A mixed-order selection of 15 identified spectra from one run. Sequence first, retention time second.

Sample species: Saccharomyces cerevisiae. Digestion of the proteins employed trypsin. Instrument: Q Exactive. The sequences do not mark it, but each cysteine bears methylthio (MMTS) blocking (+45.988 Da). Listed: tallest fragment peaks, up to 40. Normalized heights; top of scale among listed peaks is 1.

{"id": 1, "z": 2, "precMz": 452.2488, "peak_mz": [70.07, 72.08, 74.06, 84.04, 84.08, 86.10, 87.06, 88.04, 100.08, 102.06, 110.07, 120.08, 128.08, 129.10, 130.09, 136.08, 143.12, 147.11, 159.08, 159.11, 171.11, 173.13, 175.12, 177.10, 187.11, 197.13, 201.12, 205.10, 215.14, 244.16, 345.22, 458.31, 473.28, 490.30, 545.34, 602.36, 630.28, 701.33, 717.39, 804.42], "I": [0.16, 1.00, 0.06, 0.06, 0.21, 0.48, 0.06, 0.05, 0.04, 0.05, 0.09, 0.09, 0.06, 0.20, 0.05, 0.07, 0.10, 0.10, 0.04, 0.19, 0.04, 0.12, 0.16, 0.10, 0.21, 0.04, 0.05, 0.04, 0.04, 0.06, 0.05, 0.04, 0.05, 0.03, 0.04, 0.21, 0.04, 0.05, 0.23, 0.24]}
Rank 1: VSDGSLVAR (confidence 99%)
Interpreted peaks: 175.12 (y1) | 345.22 (y3) | 458.31 (y4) | 545.34 (y5) | 602.36 (y6) | 717.39 (y7) | 804.42 (y8) | 187.11 (b2) | 159.11 (a2) | 143.12 (int. VA-CO) | 171.11 (int. VA) | 173.13 (int. SL-CO) | 201.12 (int. SL) | 72.08 (imm V) | 86.10 (imm L/I) | 88.04 (imm D)
tR = 41.4 min

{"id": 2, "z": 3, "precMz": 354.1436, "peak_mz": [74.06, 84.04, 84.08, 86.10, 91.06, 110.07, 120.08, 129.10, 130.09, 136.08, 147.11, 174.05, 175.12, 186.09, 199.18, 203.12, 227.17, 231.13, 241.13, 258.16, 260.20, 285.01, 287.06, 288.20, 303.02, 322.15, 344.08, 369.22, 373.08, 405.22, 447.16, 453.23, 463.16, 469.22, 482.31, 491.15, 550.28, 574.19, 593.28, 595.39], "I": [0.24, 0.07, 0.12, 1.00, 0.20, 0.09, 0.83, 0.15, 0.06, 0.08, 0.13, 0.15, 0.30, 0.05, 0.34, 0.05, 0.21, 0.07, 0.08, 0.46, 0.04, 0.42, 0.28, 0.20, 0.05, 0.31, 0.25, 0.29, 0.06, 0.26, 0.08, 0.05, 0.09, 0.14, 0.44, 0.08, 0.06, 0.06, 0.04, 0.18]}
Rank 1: CHGFTFM(ox)R (confidence 99%)
Interpreted peaks: 175.12 (y1) | 322.15 (y2) | 469.22 (y3) | 287.06 (b2) | 344.08 (b3) | 491.15 (b4) | 258.16 (y2-CH4SO) | 405.22 (y3-CH4SO) | 574.19 (b5-H2O) | 463.16 (a4) | 74.06 (imm T) | 110.07 (imm H) | 120.08 (imm F)
tR = 71.6 min

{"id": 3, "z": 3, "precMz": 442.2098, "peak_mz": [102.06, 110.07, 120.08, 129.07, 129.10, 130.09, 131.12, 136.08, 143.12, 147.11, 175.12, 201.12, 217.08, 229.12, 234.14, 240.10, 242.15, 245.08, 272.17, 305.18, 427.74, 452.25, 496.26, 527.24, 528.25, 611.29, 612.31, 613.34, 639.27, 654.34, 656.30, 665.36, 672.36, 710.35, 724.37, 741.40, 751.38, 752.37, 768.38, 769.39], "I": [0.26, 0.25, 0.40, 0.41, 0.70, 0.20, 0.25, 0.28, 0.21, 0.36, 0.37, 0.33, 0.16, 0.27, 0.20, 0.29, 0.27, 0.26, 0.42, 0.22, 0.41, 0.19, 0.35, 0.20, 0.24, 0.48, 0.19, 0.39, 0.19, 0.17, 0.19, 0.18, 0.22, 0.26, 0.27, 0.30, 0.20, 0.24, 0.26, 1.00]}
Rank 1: EQLDEVDSHPR (confidence 99%)
Interpreted peaks: 175.12 (y1) | 272.17 (y2) | 496.26 (y4) | 611.29 (y5) | 710.35 (y6) | 240.10 (b2-H2O) | 102.06 (a1) | 110.07 (imm H)
tR = 39.5 min

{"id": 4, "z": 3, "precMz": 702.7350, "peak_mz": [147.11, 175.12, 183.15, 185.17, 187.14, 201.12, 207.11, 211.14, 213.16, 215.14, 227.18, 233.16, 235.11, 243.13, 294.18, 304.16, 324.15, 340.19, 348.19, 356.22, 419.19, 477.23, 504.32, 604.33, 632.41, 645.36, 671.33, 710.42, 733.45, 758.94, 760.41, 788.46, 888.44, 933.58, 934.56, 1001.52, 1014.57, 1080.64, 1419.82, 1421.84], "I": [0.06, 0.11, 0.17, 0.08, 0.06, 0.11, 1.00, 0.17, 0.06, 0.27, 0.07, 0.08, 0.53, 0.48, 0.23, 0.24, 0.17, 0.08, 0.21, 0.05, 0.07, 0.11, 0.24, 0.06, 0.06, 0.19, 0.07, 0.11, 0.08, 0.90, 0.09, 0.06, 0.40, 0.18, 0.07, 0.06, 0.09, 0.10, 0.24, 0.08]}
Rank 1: SFLELPPELFSITKPIFK (confidence 99%)
Interpreted peaks: 147.11 (y1) | 294.18 (y2) | 504.32 (y4) | 632.41 (y5) | 733.45 (y6) | 933.58 (y8) | 1080.64 (y9) | 1419.82 (y12) | 710.42 (y12^2+) | 758.94 (y13^2+) | 235.11 (b2) | 348.19 (b3) | 477.23 (b4) | 207.11 (a2) | 183.15 (int. LP-CO) | 187.14 (int. IT-CO) | 201.12 (int. SI) | 211.14 (int. LP) | 215.14 (int. IT) | 243.13 (int. LE) | 324.15 (int. PPE) | 340.19 (int. ELP) | 356.22 (int. LEL)
tR = 165.6 min

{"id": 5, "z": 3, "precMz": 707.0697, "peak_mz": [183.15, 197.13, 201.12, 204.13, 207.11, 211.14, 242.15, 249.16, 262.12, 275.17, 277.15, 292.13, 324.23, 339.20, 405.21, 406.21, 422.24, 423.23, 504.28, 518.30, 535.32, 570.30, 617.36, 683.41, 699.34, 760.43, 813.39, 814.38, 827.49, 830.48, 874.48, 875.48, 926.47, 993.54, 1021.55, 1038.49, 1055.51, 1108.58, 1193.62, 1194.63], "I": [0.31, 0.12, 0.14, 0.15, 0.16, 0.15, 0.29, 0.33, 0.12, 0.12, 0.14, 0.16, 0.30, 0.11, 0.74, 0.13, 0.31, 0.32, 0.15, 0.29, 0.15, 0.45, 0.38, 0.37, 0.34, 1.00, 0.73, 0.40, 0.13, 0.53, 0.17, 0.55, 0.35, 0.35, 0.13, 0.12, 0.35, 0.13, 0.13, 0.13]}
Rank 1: IYQIVPLLASFNPQLFAGK (confidence 99%)
Interpreted peaks: 204.13 (y2) | 275.17 (y3) | 422.24 (y4) | 535.32 (y5) | 760.43 (y7) | 874.48 (y8) | 1021.55 (y9) | 1108.58 (y10) | 277.15 (b2) | 405.21 (b3) | 518.30 (b4) | 617.36 (b5) | 827.49 (b7) | 249.16 (a2) | 324.23 (int. PLL) | 339.20 (int. PQL) | 504.28 (int. YQIV)
tR = 168.1 min

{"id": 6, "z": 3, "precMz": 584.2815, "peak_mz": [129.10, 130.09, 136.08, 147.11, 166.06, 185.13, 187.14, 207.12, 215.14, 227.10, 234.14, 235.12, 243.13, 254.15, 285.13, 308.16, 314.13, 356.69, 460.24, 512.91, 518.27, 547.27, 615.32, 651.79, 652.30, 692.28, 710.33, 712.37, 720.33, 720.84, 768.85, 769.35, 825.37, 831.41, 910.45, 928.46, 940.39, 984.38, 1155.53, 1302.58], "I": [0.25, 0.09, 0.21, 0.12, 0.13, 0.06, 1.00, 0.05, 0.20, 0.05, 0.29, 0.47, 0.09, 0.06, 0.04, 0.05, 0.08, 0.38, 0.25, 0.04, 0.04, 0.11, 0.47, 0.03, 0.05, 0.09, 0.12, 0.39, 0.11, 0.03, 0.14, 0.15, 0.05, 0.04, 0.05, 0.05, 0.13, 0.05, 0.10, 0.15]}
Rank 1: TLPHFSKDDYSPESK (confidence 99%)
Interpreted peaks: 147.11 (y1) | 234.14 (y2) | 460.24 (y4) | 547.27 (y5) | 710.33 (y6) | 825.37 (y7) | 940.39 (y8) | 1155.53 (y10) | 1302.58 (y11) | 651.79 (y11^2+) | 720.33 (y12^2+) | 768.85 (y13^2+) | 512.91 (y13^3+) | 215.14 (b2) | 129.10 (y1-H2O) | 130.09 (y1-NH3) | 187.14 (a2) | 207.12 (int. PH-CO) | 227.10 (int. PE) | 235.12 (int. PH) | 285.13 (int. HF) | 314.13 (int. SPE) | 136.08 (imm Y) | 652.30 (y11^2+ iso1) | 769.35 (y13^2+ iso1)
tR = 64.2 min

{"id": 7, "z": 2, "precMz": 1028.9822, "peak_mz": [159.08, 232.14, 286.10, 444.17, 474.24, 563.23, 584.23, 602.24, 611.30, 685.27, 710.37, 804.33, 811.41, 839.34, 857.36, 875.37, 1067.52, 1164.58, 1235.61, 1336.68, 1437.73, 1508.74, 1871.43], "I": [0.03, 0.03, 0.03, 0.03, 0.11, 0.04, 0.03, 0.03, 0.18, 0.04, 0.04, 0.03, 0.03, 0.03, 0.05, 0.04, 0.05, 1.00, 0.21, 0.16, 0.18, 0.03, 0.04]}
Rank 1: GTSDTSATTAPGAQTVHNQGR (confidence 99%)
Interpreted peaks: 232.14 (y2) | 474.24 (y4) | 611.30 (y5) | 710.37 (y6) | 811.41 (y7) | 1067.52 (y10) | 1164.58 (y11) | 1235.61 (y12) | 1336.68 (y13) | 1437.73 (y14) | 1508.74 (y15) | 159.08 (b2) | 444.17 (b5-H2O) | 602.24 (b7-H2O) | 804.33 (b9-H2O) | 875.37 (b10-H2O)
tR = 34.6 min

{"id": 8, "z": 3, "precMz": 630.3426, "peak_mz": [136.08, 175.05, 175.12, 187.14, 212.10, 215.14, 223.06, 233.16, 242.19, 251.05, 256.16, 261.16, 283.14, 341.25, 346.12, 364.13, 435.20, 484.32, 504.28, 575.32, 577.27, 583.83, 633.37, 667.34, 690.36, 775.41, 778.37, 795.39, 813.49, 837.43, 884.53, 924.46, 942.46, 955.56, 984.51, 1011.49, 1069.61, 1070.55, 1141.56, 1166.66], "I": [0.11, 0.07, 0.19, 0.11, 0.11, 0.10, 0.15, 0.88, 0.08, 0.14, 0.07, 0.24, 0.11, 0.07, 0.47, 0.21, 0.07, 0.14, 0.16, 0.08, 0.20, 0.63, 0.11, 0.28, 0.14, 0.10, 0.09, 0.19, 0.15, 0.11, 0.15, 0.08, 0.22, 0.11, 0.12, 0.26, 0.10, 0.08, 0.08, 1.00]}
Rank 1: FICTLVPNAASNKPLVR (confidence 99%)
Interpreted peaks: 175.12 (y1) | 484.32 (y4) | 813.49 (y7) | 884.53 (y8) | 955.56 (y9) | 1069.61 (y10) | 1166.66 (y11) | 583.83 (y11^2+) | 633.37 (y12^2+) | 261.16 (b2) | 575.32 (y11-NH3^2+) | 233.16 (a2) | 187.14 (int. TL-CO) | 212.10 (int. PN) | 215.14 (int. TL) | 223.06 (int. CT-CO) | 251.05 (int. CT) | 283.14 (int. PNA) | 346.12 (int. ICT-H2O) | 364.13 (int. ICT)
tR = 130.2 min

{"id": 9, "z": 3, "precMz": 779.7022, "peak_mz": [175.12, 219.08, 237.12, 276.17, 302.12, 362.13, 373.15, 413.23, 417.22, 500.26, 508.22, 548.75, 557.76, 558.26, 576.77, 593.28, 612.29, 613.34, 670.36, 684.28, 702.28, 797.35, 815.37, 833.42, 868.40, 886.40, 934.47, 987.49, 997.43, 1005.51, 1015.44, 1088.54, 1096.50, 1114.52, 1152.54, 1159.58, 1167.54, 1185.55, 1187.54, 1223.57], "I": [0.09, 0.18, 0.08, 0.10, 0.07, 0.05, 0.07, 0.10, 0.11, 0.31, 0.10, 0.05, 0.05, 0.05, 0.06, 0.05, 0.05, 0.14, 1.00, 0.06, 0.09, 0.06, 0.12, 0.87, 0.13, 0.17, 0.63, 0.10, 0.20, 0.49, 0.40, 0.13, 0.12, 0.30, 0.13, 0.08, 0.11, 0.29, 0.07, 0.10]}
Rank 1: ESYANHLAEVAM(ox)ATYGLSHTR (confidence 99%)
Interpreted peaks: 175.12 (y1) | 276.17 (y2) | 413.23 (y3) | 500.26 (y4) | 613.34 (y5) | 670.36 (y6) | 833.42 (y7) | 417.22 (y7^2+) | 934.47 (y8) | 1005.51 (y9) | 1152.54 (y10) | 576.77 (y10^2+) | 1223.57 (y11) | 612.29 (y11^2+) | 702.28 (b6) | 815.37 (b7) | 886.40 (b8) | 1015.44 (b9) | 508.22 (b9^2+) | 1114.52 (b10) | 557.76 (b10^2+) | 1185.55 (b11) | 593.28 (b11^2+) | 987.49 (y9-H2O) | 1088.54 (y10-CH4SO) | 1159.58 (y11-CH4SO) | 362.13 (b3-H2O) | 684.28 (b6-H2O) | 797.35 (b7-H2O) | 868.40 (b8-H2O) | 997.43 (b9-H2O) | 1096.50 (b10-H2O) | 548.75 (b10-H2O^2+) | 1167.54 (b11-H2O) | 219.08 (int. AM(ox)) | 558.26 (b10^2+ iso1)
tR = 117.6 min

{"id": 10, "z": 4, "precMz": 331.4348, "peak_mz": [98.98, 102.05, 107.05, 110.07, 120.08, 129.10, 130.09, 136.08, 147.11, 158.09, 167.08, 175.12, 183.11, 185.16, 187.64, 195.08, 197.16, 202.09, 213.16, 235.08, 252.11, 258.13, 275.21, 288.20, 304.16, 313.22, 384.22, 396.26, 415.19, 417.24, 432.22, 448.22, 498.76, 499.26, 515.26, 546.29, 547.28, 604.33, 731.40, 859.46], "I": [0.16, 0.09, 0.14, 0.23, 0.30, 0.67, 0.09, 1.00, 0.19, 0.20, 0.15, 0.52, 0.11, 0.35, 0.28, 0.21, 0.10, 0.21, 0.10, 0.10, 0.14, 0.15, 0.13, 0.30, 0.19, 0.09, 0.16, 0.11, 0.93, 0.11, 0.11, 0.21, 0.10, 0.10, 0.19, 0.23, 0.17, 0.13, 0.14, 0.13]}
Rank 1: VLNHQGKEEIR (confidence 99%)
Interpreted peaks: 175.12 (y1) | 288.20 (y2) | 417.24 (y3) | 546.29 (y4) | 731.40 (y6) | 859.46 (y7) | 498.76 (y8^2+) | 213.16 (b2) | 158.09 (y1-NH3) | 185.16 (a2) | 102.05 (imm E) | 110.07 (imm H) | 499.26 (y8^2+ iso1)
tR = 27.5 min

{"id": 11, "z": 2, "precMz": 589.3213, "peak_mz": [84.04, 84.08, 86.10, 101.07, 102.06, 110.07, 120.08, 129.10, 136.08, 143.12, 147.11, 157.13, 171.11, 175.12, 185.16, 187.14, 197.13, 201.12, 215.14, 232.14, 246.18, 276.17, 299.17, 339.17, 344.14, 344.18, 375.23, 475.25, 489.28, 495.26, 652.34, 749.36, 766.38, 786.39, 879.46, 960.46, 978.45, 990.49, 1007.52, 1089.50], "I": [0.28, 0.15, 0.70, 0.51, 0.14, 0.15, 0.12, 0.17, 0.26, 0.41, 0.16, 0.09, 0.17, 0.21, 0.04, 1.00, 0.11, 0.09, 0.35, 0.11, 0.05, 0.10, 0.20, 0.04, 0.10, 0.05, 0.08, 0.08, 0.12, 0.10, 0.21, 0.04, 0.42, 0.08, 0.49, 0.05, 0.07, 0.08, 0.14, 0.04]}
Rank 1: GLQLNYNVTR (confidence 99%)
Interpreted peaks: 175.12 (y1) | 276.17 (y2) | 375.23 (y3) | 489.28 (y4) | 652.34 (y5) | 766.38 (y6) | 879.46 (y7) | 1007.52 (y8) | 171.11 (b2) | 299.17 (b3) | 749.36 (y6-NH3) | 990.49 (y8-NH3) | 495.26 (y8-H2O^2+) | 143.12 (a2) | 201.12 (int. VT) | 84.04 (imm Q-NH3) | 86.10 (imm L/I) | 101.07 (imm Q) | 136.08 (imm Y)
tR = 84.0 min

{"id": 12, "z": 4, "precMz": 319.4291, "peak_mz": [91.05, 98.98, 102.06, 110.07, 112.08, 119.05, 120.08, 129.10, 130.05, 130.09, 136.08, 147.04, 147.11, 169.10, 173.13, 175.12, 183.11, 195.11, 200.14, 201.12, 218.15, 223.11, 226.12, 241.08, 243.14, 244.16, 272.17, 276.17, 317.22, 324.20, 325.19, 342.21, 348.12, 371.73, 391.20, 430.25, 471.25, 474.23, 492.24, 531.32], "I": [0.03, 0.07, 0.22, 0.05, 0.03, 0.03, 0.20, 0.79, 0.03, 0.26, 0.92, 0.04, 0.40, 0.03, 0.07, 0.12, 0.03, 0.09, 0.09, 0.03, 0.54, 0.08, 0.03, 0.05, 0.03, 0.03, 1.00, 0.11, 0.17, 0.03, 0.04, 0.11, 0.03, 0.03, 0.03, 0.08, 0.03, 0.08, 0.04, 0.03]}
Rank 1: KNVKEEETVAK (confidence 99%)
Interpreted peaks: 147.11 (y1) | 218.15 (y2) | 317.22 (y3) | 243.14 (b2) | 342.21 (b3) | 129.10 (y1-H2O) | 130.09 (y1-NH3) | 200.14 (y2-H2O) | 201.12 (y2-NH3) | 226.12 (b2-NH3) | 324.20 (b3-H2O) | 325.19 (b3-NH3) | 102.06 (imm E)
tR = 20.7 min

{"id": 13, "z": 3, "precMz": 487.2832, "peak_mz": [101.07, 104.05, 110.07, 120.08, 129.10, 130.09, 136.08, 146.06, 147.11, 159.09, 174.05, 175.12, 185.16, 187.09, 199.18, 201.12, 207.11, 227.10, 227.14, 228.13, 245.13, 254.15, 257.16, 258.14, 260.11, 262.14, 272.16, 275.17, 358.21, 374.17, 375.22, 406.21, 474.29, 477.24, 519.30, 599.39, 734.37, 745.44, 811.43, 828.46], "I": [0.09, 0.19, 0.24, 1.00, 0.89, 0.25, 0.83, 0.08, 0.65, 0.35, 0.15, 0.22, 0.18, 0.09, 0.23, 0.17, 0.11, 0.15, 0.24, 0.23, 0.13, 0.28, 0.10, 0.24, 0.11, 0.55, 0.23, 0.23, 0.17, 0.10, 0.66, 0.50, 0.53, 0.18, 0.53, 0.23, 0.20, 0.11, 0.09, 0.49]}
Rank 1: KPFIINDLIMQK (confidence 99%)
Interpreted peaks: 147.11 (y1) | 275.17 (y2) | 406.21 (y3) | 519.30 (y4) | 599.39 (b5) | 828.46 (b7) | 129.10 (y1-H2O) | 130.09 (y1-NH3) | 257.16 (y2-H2O) | 258.14 (y2-NH3) | 811.43 (b7-NH3) | 358.21 (int. PFI) | 101.07 (imm Q) | 104.05 (imm M) | 120.08 (imm F)
tR = 122.9 min

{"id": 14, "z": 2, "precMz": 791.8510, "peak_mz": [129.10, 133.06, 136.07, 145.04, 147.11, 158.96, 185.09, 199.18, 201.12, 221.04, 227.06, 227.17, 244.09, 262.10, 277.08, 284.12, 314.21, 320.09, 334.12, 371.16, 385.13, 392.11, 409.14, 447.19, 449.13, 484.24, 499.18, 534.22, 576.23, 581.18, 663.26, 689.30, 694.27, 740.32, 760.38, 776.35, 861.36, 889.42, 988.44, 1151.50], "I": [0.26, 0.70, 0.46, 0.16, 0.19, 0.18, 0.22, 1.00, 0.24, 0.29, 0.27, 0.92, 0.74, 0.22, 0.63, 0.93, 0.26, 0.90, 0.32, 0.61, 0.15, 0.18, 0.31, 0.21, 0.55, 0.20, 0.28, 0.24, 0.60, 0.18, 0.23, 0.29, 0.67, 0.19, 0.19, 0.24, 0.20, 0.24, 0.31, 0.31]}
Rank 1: LISPGEYEIGDM(ox)EN (confidence 99%)
Interpreted peaks: 133.06 (y1) | 262.10 (y2) | 409.14 (y3) | 581.18 (y5) | 694.27 (y6) | 227.17 (b2) | 314.21 (b3) | 760.38 (b7) | 889.42 (b8) | 244.09 (y2-H2O) | 392.11 (y3-NH3) | 199.18 (a2) | 284.12 (int. PGE) | 320.09 (int. GDM(ox)) | 371.16 (int. SPGE) | 447.19 (int. PGEY) | 449.13 (int. GDM(ox)E) | 576.23 (int. PGEYE) | 136.07 (imm Y)
tR = 98.7 min

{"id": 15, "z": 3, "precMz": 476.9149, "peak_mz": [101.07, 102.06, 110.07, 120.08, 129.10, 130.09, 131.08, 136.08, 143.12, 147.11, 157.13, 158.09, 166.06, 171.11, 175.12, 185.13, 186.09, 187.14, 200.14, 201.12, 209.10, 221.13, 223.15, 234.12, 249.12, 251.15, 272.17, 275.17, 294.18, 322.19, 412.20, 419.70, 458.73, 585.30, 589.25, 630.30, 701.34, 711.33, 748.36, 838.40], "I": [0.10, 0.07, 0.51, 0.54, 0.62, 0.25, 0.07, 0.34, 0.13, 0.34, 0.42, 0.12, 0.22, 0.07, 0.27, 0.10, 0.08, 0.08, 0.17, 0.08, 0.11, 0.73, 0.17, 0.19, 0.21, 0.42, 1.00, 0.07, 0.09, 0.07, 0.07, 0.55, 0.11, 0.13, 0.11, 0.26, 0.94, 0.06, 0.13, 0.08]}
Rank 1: KKEHSAYGSFFK (confidence 99%)
Interpreted peaks: 147.11 (y1) | 294.18 (y2) | 221.13 (y3^2+) | 585.30 (y5) | 748.36 (y6) | 129.10 (b2^2+) | 130.09 (y1-NH3) | 102.06 (imm E) | 110.07 (imm H) | 120.08 (imm F) | 136.08 (imm Y)
tR = 52.9 min